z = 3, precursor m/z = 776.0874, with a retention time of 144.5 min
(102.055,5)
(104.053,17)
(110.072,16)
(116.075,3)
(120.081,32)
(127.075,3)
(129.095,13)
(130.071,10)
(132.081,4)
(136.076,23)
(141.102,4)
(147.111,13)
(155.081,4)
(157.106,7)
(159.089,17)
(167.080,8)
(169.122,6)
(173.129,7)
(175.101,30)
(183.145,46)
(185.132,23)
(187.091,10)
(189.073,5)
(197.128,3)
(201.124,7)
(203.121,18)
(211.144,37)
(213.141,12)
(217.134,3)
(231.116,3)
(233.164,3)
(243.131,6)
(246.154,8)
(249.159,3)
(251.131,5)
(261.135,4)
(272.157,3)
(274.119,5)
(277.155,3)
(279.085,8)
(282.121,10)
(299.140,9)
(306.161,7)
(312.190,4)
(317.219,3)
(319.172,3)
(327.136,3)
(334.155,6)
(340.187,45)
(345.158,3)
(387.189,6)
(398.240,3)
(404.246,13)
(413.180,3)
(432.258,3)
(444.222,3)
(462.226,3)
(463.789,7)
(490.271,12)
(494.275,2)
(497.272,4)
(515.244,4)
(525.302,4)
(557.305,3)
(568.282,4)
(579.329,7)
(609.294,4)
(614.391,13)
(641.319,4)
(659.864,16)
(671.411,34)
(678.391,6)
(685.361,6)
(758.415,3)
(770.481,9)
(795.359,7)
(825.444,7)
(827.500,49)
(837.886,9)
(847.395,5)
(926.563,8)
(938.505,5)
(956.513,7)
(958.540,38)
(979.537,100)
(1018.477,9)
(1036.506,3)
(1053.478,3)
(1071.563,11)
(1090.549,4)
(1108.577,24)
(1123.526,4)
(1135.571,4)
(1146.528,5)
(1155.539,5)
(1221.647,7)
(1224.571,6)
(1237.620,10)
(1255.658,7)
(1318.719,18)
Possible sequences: {"IVSWAQTGIDPSIMGVGPISAVK": 0.99}
Mods: none
Molecular formula: C105H172N26O31S
Calculated monoisotopic mass: 2325.2403 Da
Measured neutral mass: 2325.240 Da
Residues whose order the peaks leave open: I1-A5, T7-I9, P11-I13, P18-I19, A21-V22
Assignments: [(104.053, "immonium M"), (147.111, "y1+"), (159.089, "immonium W"), (317.219, "y3+"), (345.158, "internal-SWA"), (387.189, "internal-TGID"), (404.246, "y4+"), (444.222, "internal-VSWA"), (557.305, "b5+"), (614.391, "y6+"), (671.411, "y7+"), (685.361, "b6+"), (770.481, "y8+"), (827.500, "y9+"), (938.505, "b9-H2O+"), (956.513, "b9+"), (958.540, "y10+"), (1071.563, "b10+"), (1237.620, "b12-H2O+")]

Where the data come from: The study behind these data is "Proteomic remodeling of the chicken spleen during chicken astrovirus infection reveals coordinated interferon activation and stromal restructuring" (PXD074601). The sample under study is from Gallus gallus. Sample details: strain: specific-pathogen-free White Leghorn; material: spleen; time: 4 days post-infection. The digestion used trypsin. The experiment used Q Exactive as its mass spectrometer.